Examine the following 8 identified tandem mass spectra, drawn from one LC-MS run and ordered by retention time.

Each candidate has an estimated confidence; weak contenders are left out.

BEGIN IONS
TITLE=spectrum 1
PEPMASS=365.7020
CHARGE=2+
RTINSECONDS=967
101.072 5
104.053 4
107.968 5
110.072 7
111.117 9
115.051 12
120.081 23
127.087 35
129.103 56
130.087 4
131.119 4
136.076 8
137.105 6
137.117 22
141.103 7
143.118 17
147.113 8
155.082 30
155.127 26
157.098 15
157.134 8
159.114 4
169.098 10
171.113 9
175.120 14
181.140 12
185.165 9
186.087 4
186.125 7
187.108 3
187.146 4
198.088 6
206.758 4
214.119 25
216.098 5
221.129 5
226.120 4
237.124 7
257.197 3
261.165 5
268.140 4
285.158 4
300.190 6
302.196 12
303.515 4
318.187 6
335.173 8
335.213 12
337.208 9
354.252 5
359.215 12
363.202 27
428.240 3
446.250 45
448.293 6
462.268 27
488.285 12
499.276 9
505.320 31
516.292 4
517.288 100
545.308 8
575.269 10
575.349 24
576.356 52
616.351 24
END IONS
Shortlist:
#1 GGVASGFK[Label:13C(6)15N(2)]: 99%
Calculated mass: 729.3901 Da; Backbone bonds with an ion: 6 of 7; Order not shown by the fragments: none
Annotation: 115.051 b2, 120.081 F immonium, 137.117 y1-H2O, 155.127 y1, 186.125 a3, 198.088 int ASG-H2O, 214.119 b3, 216.098 int ASG, 285.158 b4, 302.196 y2, 359.215 y3, 428.240 y4-H2O, 446.250 y4, 499.276 y5-H2O, 517.288 y5, 616.351 y6

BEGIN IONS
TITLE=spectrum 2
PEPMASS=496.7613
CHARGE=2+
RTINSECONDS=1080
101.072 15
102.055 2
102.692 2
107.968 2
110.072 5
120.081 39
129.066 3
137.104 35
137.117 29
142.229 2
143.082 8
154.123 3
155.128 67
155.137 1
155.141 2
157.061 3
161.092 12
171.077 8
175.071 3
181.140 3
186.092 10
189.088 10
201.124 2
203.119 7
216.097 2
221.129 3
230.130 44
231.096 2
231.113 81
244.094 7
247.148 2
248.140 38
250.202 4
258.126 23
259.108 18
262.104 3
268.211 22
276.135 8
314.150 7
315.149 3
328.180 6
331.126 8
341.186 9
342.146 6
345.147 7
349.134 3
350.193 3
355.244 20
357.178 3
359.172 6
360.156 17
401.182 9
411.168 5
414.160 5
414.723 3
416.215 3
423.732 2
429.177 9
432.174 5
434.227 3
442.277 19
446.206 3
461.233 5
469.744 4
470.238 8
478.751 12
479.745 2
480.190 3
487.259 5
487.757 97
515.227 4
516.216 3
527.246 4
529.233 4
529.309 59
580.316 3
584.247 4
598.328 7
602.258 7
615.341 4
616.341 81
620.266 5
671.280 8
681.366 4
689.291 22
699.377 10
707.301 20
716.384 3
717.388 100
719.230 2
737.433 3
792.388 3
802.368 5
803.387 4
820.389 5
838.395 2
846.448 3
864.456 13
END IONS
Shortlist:
#1 QFTSSSSIK[Label:13C(6)15N(2)]: 99%
Calculated mass: 991.5066 Da; Backbone bonds with an ion: 8 of 8; Organism: Homo sapiens; Order not shown by the fragments: none
Annotation: 101.072 a1, 120.081 F immonium, 137.117 y1-H2O, 155.128 y1, 157.061 int SS-H2O, 161.092 int TS-CO, 171.077 int TS-H2O, 175.071 int SS, 189.088 int TS, 201.124 int SI, 244.094 int SSS-H2O, 248.140 a2, 250.202 y2-H2O, 258.126 b2-H2O, 259.108 b2-NH3, 262.104 int SSS, 268.211 y2, 276.135 b2, 349.134 int SSSS, 350.193 y7-H2O 2+, 355.244 y3, 359.172 b3-H2O, 360.156 b3-NH3, 423.732 y8-H2O 2+, 442.277 y4, 446.206 b4-H2O, 487.757 p-H2O 2+, 529.309 y5, 598.328 y6-H2O, 616.341 y6, 620.266 b6-H2O, 699.377 y7-H2O, 707.301 b7-H2O, 717.388 y7, 820.389 b8-H2O, 838.395 b8, 846.448 y8-H2O, 864.456 y8

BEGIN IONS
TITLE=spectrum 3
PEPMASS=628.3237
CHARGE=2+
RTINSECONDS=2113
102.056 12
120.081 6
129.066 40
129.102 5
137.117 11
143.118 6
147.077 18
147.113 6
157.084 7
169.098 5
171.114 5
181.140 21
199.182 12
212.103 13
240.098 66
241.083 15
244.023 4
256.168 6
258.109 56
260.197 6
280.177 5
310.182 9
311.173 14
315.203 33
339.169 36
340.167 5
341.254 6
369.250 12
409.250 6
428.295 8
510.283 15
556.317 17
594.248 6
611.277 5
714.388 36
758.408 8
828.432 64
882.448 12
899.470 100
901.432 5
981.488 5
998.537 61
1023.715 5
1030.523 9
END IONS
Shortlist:
#1 EQVANSAFVER[Label:13C(6)]: 99%
Calculated mass: 1254.6300 Da; Backbone bonds with an ion: 8 of 10; Order not shown by the fragments: E1-Q2, S6-A7
Annotation: 102.056 a1, 120.081 F immonium, 143.118 int VA-CO, 171.114 int VA, 181.140 y1, 240.098 b2-H2O, 241.083 b2-NH3, 258.109 b2, 310.182 y2, 339.169 b3-H2O, 409.250 y3, 556.317 y4, 611.277 b6-H2O, 714.388 y6, 828.432 y7, 882.448 y8-NH3, 899.470 y8, 998.537 y9

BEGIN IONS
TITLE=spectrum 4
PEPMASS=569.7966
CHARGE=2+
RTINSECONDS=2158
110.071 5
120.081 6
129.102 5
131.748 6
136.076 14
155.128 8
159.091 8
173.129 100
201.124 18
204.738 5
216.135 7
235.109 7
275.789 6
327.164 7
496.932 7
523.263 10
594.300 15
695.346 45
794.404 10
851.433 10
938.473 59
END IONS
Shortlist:
#1 SISGVTAAYNR: 99%
Calculated mass: 1137.5778 Da; Backbone bonds with an ion: 6 of 10; Organism: Homo sapiens; Order not shown by the fragments: S1-I2, A8-R11
Annotation: 136.076 Y immonium, 173.129 a2, 201.124 b2, 235.109 int AY, 327.164 b4-H2O, 523.263 y4, 594.300 y5, 695.346 y6, 794.404 y7, 851.433 y8, 938.473 y9

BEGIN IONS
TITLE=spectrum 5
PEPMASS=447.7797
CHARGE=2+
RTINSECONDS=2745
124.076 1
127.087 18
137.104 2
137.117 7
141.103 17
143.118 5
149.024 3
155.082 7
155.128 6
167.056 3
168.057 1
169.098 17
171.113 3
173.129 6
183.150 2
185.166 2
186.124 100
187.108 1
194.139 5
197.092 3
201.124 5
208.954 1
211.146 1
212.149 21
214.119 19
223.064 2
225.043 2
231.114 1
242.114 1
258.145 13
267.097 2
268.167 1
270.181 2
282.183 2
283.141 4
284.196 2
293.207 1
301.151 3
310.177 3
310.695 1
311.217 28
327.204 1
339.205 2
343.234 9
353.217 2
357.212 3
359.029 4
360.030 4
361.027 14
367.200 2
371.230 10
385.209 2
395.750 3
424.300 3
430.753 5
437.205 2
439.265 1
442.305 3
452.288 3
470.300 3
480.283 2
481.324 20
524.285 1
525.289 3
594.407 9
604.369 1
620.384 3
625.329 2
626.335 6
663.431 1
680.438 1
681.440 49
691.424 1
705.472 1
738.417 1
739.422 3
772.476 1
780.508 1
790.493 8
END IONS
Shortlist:
#1 NVSIGIVGK[Label:13C(6)15N(2)]: 99%
Calculated mass: 893.5426 Da; Backbone bonds with an ion: 8 of 8; Organism: Homo sapiens; Order not shown by the fragments: none
Annotation: 137.117 y1-H2O, 143.118 int IG-CO, 155.128 y1, 169.098 int VS-H2O, 171.113 int IG, 173.129 int SI-CO, 186.124 a2, 187.108 int VS, 194.139 y2-H2O, 197.092 b2-NH3, 201.124 int SI, 212.149 y2, 214.119 b2, 258.145 int SIG, 270.181 int GIV, 283.141 b3-H2O, 284.196 int IGI, 293.207 y3-H2O, 301.151 b3, 311.217 y3, 327.204 int GIVG, 357.212 int VSIG, 371.230 int SIGI, 424.300 y4, 439.265 p-NH3 2+, 481.324 y5, 594.407 y6, 663.431 y7-H2O, 681.440 y7, 780.508 y8

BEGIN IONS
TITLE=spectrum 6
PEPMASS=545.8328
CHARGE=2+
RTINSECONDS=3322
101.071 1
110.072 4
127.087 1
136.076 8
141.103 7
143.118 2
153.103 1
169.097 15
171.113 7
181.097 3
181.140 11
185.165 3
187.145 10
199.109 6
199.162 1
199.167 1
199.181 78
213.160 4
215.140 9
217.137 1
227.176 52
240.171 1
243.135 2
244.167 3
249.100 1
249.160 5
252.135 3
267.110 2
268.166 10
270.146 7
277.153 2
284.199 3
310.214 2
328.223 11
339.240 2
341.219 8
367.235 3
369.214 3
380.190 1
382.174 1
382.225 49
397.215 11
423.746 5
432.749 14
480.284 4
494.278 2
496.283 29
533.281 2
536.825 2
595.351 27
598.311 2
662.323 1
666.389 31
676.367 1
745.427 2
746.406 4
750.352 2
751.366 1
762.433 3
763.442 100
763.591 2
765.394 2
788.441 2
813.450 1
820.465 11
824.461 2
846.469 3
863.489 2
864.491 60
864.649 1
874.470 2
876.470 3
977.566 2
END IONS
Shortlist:
#1 LITPAVVSER[Label:13C(6)]: 99%
Calculated mass: 1089.6489 Da; Backbone bonds with an ion: 8 of 9; Organism: Homo sapiens; Order not shown by the fragments: S8-E9
Annotation: 141.103 int PA-CO, 143.118 int AV-CO, 169.097 int PA, 171.113 int AV, 181.097 int TP-H2O, 181.140 y1, 187.145 int IT-CO, 199.109 int TP, 199.181 a2, 215.140 int IT, 227.176 b2, 252.135 int TPA-H2O, 268.166 int PAV, 270.146 int TPA, 310.214 b3-H2O, 328.223 b3, 367.235 int PAVV, 369.214 int TPAV, 380.190 y3-NH3, 382.225 y7 2+, 397.215 y3, 423.746 y8-H2O 2+, 432.749 y8 2+, 480.284 y9-H2O 2+, 496.283 y4, 536.825 p-H2O 2+, 595.351 y5, 666.389 y6, 745.427 y7-H2O, 763.442 y7, 864.491 y8, 977.566 y9

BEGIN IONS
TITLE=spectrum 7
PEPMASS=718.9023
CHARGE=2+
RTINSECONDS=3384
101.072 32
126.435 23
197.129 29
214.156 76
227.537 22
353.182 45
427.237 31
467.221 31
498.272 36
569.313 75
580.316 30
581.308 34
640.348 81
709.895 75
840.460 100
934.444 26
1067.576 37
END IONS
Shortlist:
#1 QLQNISLAAASGGAK[Label:13C(6)15N(2)]: 90%
Calculated mass: 1435.7874 Da; Backbone bonds with an ion: 6 of 14; Organism: Homo sapiens; Order not shown by the fragments: Q1-Q3, N4-I5, S6-L7, S11-K15
Annotation: 101.072 a1, 214.156 a2, 353.182 b3-NH3, 427.237 y5, 467.221 b4-NH3, 498.272 y6, 569.313 y7, 640.348 y8, 709.895 p-H2O 2+, 840.460 y10, 1067.576 y12

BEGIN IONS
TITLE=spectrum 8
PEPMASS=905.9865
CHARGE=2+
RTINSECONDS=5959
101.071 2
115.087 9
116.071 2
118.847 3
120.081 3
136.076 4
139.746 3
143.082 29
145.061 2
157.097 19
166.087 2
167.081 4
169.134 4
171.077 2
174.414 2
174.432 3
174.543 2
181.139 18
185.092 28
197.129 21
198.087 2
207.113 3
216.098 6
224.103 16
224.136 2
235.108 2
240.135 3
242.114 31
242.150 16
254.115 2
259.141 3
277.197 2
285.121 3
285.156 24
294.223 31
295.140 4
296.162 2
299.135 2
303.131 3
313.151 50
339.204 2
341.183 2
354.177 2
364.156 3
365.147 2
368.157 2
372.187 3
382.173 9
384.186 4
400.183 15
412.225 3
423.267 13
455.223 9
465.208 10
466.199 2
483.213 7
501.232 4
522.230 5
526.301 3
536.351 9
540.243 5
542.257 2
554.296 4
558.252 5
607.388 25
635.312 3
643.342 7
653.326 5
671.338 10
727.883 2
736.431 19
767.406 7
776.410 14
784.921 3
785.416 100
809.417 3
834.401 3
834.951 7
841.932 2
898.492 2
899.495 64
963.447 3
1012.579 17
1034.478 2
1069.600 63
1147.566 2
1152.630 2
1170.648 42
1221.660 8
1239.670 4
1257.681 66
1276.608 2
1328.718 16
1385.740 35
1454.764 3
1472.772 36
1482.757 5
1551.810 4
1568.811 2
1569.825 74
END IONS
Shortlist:
#1 AAVPSGASTGIYEALELR[Label:13C(6)]: 99%
Calculated mass: 1809.9568 Da; Backbone bonds with an ion: 16 of 17; Order not shown by the fragments: none
Annotation: 115.087 a2, 136.076 Y immonium, 143.082 b2, 145.061 int SG, 157.097 int PS-CO, 167.081 int PS-H2O, 169.134 int VP-CO, 181.139 y1, 185.092 int PS, 197.129 int VP, 198.087 int SGA-H2O, 216.098 int SGA, 224.103 int PSG-H2O, 242.114 int PSG, 242.150 b3, 277.197 y2-NH3, 294.223 y2, 303.131 int SGAS, 313.151 int PSGA, 339.204 b4, 341.183 int VPSG, 400.183 int PSGAS, 423.267 y3, 501.232 int PSGAST, 526.301 y9-H2O 2+, 536.351 y4, 554.296 b7, 607.388 y5, 727.883 y14-H2O 2+, 736.431 y6, 776.410 y15-H2O 2+, 785.416 y15 2+, 834.951 y16 2+, 899.495 y7, 1012.579 y8, 1069.600 y9, 1152.630 y10-H2O, 1170.648 y10, 1239.670 y11-H2O, 1257.681 y11, 1328.718 y12, 1385.740 y13, 1454.764 y14-H2O, 1472.772 y14, 1551.810 y15-H2O, 1569.825 y15

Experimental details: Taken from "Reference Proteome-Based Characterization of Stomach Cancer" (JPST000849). Organism(s): Homo sapiens. Sample conditions: strain: MKN-74; material: cells; health: stomach cancer; fraction: fraction 7. Digestion: trypsin. MS2 spectra: HCD, acquired on Q Exactive.